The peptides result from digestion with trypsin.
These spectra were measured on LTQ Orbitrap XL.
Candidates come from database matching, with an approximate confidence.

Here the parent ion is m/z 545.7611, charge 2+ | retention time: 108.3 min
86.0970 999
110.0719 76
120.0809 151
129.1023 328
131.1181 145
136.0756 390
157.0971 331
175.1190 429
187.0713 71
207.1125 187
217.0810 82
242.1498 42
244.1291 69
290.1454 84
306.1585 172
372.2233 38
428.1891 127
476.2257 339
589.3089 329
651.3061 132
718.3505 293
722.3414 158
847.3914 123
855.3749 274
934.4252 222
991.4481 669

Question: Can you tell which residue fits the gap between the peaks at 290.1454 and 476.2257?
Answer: The difference is 186.0803, which corresponds to tryptophan (W), residue mass 186.0793.

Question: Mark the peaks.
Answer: 175.1190 (y1), 290.1454 (y2), 476.2257 (y3), 589.3089 (y4), 718.3505 (y5), 847.3914 (y6), 934.4252 (y7), 991.4481 (y8), 157.0971 (b2), 244.1291 (b3), 129.1023 (a2), 217.0810 (SE internal), 86.0970 (imm. L/I)

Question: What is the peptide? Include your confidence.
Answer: VGSEELWDR
Confidence: 0.99